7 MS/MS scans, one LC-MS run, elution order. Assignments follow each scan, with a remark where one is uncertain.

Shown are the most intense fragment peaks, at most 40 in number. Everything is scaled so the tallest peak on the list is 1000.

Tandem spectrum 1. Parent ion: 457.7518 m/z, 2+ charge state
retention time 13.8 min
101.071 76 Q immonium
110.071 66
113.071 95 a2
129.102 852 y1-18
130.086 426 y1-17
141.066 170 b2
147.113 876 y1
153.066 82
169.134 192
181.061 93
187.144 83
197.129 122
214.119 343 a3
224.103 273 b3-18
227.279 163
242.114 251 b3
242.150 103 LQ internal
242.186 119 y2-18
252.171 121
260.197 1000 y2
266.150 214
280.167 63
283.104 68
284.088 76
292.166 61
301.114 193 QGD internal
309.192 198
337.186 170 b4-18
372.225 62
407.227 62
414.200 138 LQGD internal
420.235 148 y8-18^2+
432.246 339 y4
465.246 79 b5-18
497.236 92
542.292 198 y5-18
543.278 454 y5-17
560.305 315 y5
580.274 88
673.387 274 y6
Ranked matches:
1. GT(-h2o)TLQGDLK (75%)
2. GTT(-h2o)LQGDLK (10%)
These differ only in where the modification sits.
Observed mass: 913.489 Da

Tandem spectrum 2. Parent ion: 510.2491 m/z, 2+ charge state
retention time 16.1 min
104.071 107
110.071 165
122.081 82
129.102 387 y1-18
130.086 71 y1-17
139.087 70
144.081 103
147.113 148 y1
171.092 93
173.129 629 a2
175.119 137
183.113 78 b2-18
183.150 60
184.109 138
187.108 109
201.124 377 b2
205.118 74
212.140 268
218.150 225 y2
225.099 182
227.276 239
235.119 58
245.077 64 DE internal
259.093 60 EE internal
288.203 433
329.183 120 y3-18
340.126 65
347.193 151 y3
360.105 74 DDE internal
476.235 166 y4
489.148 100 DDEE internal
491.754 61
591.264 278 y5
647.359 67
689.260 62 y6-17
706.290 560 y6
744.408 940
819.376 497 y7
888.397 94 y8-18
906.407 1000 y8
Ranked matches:
1. ISIDDEEAK (99%)
Observed mass: 1018.484 Da

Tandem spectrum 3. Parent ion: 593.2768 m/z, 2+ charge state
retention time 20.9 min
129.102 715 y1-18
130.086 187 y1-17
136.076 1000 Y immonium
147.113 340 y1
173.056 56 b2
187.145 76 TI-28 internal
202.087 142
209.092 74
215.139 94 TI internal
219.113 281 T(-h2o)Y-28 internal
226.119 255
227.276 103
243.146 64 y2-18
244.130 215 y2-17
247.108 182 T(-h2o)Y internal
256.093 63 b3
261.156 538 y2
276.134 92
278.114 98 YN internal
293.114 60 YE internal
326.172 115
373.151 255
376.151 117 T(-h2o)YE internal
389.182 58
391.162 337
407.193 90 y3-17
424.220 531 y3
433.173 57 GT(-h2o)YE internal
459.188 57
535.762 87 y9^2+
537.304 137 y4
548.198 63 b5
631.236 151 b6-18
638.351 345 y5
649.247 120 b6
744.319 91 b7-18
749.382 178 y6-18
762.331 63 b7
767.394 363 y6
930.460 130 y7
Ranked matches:
1. DGT(-h2o)YETIYNK (85%)
Observed mass: 1184.539 Da

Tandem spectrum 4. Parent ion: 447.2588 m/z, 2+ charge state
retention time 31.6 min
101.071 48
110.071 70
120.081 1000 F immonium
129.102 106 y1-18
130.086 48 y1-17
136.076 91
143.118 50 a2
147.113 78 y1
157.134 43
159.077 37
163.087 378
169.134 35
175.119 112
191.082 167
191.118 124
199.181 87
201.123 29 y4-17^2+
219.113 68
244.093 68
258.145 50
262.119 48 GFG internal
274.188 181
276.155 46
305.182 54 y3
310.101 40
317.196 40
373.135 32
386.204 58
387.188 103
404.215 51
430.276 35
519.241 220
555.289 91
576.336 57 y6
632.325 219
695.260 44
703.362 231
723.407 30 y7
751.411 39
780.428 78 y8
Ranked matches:
1. LGFGTLTGK (90%)
Observed mass: 892.503 Da

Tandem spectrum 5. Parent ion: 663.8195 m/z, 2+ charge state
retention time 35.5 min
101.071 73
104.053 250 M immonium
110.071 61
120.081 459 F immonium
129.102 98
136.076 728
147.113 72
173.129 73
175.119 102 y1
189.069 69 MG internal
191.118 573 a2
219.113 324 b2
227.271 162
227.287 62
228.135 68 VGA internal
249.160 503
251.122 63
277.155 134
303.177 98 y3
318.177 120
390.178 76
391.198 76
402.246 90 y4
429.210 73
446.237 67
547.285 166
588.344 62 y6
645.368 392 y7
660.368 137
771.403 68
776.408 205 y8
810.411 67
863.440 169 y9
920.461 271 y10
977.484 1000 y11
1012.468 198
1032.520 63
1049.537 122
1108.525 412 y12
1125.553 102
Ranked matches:
1. AFMGGSMGSVVGAR (99%)
Observed mass: 1325.624 Da

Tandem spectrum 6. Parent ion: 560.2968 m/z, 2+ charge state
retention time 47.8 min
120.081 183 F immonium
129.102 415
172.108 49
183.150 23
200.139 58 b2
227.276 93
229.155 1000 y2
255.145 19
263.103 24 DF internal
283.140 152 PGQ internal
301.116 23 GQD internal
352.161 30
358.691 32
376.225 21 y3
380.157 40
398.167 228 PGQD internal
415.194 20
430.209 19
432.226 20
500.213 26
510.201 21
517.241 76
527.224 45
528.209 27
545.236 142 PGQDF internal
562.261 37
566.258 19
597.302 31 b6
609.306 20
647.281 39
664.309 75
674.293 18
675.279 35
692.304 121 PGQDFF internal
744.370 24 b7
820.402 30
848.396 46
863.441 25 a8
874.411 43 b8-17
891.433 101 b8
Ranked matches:
1. AKPGQDFFPL (65%)
Observed mass: 1118.579 Da

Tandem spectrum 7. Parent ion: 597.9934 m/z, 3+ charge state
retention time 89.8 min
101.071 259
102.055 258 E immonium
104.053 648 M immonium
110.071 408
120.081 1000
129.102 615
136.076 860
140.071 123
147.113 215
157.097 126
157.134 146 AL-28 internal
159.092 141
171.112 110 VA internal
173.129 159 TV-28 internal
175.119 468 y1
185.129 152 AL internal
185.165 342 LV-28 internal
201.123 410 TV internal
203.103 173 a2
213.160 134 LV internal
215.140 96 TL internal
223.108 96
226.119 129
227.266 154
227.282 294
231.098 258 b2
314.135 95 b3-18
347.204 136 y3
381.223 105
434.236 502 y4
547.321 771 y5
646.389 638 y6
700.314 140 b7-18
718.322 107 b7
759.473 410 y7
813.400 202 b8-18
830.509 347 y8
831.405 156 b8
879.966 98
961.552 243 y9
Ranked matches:
1. TETVADTLMALVLSTAR (90%)
Observed mass: 1790.958 Da

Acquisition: Peptides were generated by digestion with trypsin. Fragmented using HCD.